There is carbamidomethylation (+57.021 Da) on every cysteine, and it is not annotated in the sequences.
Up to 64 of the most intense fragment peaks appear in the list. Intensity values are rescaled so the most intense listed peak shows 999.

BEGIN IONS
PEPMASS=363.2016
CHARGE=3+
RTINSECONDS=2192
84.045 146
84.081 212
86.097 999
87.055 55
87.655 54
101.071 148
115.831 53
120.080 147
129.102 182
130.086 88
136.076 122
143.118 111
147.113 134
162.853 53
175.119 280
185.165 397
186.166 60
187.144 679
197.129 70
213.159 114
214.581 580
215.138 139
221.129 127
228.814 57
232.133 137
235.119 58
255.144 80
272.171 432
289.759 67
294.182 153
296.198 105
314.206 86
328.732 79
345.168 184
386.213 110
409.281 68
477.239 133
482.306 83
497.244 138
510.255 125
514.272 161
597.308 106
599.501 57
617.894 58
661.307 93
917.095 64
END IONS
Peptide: VITIM[Oxidation]QNPR
Estimated probability: 0.99
Chemical formula: C46H82N14O14S
Calculated mass: 1086.5856 Da
Cleavages seen: 7 of 8
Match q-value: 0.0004
Taxon: Homo sapiens
Observed mass: 1086.583 Da
Peak annotations: [(86.097, "imm. L/I"), (187.144, "int. IT-CO"), (272.171, "y2"), (185.165, "a2"), (175.119, "y1"), (514.272, "y4"), (101.071, "imm. Q"), (84.045, "imm. Q-NH3"), (215.138, "int. IT"), (497.244, "y4-NH3"), (213.159, "b2"), (386.213, "y3"), (597.308, "y5-CH4SO"), (296.198, "b3-H2O"), (661.307, "y5"), (314.206, "b3"), (255.144, "y2-NH3"), (197.129, "int. IT-H2O"), (409.281, "b4-H2O"), (87.055, "imm. N")]

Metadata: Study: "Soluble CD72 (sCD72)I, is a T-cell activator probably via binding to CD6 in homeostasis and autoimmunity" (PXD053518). Source species: Homo sapiens. Activated CD4+ T cells incubated with V5-tagged sCD72, BS3 cross-linked, lysed, anti-V5 magnetic bead immunoprecipitation, peptide elution, SDS-PAGE silver stain, in-gel trypsin digestion, LC-MS/MS on Q Exactive, Proteome Discoverer. The sample: material: activated CD4+ T cells; clinical group: healthy; extract: anti-V5 immunoprecipitation, in-gel tryptic digest. Digestion enzyme: trypsin. Instrument: Q Exactive HF (fragmentation by HCD).